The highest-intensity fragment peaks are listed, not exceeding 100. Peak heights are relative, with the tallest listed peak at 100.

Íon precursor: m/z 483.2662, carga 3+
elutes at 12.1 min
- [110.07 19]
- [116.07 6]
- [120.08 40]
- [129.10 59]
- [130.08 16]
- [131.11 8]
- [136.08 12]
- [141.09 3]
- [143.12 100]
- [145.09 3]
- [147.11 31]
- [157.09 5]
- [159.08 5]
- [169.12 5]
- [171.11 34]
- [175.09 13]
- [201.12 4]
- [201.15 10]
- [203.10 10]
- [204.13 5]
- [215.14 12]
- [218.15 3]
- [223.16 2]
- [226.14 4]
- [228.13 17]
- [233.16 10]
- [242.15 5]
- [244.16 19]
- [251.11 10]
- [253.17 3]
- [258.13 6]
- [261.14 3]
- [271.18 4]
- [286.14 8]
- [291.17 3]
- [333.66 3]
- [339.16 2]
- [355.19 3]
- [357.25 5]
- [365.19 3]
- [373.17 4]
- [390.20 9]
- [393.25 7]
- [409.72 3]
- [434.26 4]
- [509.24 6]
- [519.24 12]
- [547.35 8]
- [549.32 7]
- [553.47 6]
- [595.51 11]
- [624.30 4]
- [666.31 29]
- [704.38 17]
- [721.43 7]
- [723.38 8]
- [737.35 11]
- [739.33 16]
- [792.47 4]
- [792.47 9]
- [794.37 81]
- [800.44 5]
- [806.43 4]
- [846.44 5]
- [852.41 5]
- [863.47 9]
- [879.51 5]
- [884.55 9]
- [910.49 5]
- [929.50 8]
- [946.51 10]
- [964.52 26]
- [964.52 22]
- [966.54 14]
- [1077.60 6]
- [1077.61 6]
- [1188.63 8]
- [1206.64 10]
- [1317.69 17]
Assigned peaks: [(204.13, "y2"), (291.17, "y3"), (863.47, "y8"), (964.52, "y9"), (1077.61, "y10"), (1206.64, "y11"), (242.15, "b2"), (846.44, "y8-NH3"), (946.51, "y9-H2O"), (1188.63, "y11-H2O"), (879.51, "b8-H2O"), (136.08, "imm. Y")]
Likeliest peptide: IQEITGVRPYSGK
Estimated probability: 90%
Also possible: none
Precursor error: -4.4 ppm | Share of listed intensity explained: 11% | Backbone bonds with an ion: 6 of 12 | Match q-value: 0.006 | Observed mass: 1446.777 Da

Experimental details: The sample was digested using trypsin.